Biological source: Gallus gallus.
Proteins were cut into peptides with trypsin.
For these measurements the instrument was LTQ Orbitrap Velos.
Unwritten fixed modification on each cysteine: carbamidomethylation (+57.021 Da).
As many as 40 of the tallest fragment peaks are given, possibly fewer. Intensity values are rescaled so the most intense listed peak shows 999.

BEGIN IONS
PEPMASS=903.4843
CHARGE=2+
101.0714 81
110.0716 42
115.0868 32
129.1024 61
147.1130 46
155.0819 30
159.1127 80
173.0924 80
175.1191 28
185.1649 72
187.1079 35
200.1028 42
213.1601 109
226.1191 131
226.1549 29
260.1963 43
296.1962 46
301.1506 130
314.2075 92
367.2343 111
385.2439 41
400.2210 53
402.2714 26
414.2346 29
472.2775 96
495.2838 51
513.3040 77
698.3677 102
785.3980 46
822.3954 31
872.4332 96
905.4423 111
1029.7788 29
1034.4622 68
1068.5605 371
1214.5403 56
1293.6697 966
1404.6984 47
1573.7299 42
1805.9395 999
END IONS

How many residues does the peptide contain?
The peptide is 17 residues long.

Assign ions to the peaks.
{"y1": 147.1130, "y2": 260.1963, "y4": 472.2775, "y6": 698.3677, "y7": 785.3980, "y8": 872.4332, "y10": 1068.5605, "y12": 1293.6697, "b2": 213.1601, "b3": 314.2075, "b4": 385.2439, "b5": 513.3040, "y1-H2O": 129.1024, "y13-NH3": 1404.6984, "b3-H2O": 296.1962, "b4-H2O": 367.2343, "a2": 185.1649, "internal TA-H2O": 155.0819, "internal VS-CO": 159.1127, "internal TA": 173.0924, "internal VS": 187.1079, "internal AQ": 200.1028, "internal QP": 226.1191, "internal TAQ": 301.1506, "internal LTAQ": 414.2346, "immonium Q": 101.0714}

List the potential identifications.
* VLTAQPQPVSSPEPDIK, almost certain